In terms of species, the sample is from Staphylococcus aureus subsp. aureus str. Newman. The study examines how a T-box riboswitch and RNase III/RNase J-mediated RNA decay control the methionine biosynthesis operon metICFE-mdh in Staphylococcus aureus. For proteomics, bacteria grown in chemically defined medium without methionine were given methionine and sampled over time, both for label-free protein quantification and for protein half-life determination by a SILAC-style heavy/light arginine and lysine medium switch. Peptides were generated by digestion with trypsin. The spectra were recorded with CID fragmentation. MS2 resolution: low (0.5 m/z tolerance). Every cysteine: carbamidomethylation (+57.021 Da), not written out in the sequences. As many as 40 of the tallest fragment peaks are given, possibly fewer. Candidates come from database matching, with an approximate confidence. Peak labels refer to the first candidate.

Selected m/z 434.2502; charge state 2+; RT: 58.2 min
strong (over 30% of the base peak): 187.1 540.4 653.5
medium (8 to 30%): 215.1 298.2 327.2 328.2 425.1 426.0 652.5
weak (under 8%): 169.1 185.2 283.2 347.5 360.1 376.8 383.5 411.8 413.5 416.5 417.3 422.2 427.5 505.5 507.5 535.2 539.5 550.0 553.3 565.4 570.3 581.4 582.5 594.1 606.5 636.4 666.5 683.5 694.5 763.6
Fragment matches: 185.2 y1, 298.2 y2, 540.4 y4, 653.5 y5, 327.2 y5^2, 215.1 b2, 570.3 b5, 683.5 b6, 636.4 y5-17, 666.5 b6-17, 187.1 a2
Match: DVINQLR(+10) - 0.99
Mods: a heavy SILAC label on R7
Intensity explained: 71%
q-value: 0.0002
Protein: Haloacid dehalogenase-like hydrolase (NWMN_2054, A0A0H3K9Q4)
Residues: 28-34
Protein's organism: Staphylococcus aureus
Observed mass: 866.486 Da
Order not shown by the fragments: D1-V2, N4-Q5